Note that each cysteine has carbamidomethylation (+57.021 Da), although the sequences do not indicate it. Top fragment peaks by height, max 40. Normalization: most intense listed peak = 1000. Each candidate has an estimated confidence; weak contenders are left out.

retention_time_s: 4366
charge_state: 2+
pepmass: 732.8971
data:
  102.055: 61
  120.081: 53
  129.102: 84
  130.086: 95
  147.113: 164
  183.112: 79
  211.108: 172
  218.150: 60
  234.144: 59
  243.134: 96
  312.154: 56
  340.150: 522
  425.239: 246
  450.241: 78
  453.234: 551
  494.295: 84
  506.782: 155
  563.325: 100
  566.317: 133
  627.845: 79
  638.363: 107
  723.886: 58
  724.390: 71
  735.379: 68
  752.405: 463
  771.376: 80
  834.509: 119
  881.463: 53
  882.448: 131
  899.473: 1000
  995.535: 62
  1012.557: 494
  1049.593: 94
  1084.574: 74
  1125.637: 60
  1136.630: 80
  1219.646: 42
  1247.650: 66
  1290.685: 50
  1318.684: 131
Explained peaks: y7 = 899.473, b4 = 453.234, b3 = 340.150, y8 = 1012.557, y6 = 752.405, a4 = 425.239, b2 = 211.108, y1 = 147.113, y8^2 = 506.782, b5 = 566.317, b11 = 1318.684, y7-NH3 = 882.448, y5 = 638.363, y9^2 = 563.325, internal EL = 243.134, y1-NH3 = 130.086, y1-H2O = 129.102, y10^2 = 627.845, a2 = 183.112, y7^2 = 450.241, b9 = 1084.574, precursor-H2O^2+i = 724.390, y6-NH3 = 735.379, b10 = 1247.650, y8-NH3 = 995.535, imm. E = 102.055, y9 = 1125.637, y2 = 218.150, precursor-H2O^2 = 723.886, a3 = 312.154, imm. F = 120.081, y7-H2O = 881.463, a11 = 1290.685, a10 = 1219.646
Proposed peptide: (pyro)-QVELLFNTRYAK
Confidence: 99%
Also possible: none close
Modifications: cyclisation to pyroglutamate on the N-terminus; Molecular formula: C68H105N17O19; Intensity explained: 92%; Protein's organism: Homo sapiens; Measured neutral mass: 1463.780 Da

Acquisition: The sample was obtained from Homo sapiens. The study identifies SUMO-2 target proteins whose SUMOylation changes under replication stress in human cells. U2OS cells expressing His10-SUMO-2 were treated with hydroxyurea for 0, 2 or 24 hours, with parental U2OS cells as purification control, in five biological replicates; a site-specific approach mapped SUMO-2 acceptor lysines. The sample: strain: U2OS; treatment: hydroxyurea; time: 24 h; extract: His10-SUMO-2 conjugate purification (denaturing). Protein digestion was performed with trypsin. Frag. method: HCD.